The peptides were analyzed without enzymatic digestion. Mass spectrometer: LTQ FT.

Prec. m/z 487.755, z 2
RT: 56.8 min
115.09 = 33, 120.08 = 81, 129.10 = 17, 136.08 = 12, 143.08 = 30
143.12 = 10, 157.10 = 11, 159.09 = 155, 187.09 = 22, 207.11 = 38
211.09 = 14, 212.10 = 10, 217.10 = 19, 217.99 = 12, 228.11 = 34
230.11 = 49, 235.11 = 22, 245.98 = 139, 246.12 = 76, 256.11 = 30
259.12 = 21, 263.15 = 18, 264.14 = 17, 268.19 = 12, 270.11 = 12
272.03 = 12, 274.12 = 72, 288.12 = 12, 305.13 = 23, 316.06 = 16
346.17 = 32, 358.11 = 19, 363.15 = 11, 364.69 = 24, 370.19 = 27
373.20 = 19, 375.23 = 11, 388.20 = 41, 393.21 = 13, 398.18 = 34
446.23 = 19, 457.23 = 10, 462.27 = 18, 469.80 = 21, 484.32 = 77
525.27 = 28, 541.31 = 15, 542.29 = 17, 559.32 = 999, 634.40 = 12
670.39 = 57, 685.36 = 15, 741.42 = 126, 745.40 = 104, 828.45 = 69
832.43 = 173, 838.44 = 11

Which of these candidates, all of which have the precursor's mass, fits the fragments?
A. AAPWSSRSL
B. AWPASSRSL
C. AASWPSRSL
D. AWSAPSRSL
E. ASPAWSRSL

Option: C; peptide: AASWPSRSL.

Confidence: 99%
Fragment ions: 375.23: y3; 462.27: y4; 559.32: y5; 745.40: y6; 373.20: y6++; 832.43: y7; 143.08: b2; 230.11: b3; 541.31: y5-H2O; 542.29: y5-NH3; 364.69: y6-NH3++; 212.10: b3-H2O; 398.18: b4-H2O; 115.09: a2; 246.12: internal SW-CO; 256.11: internal SW-H2O; 274.12: internal SW; 159.09: immonium W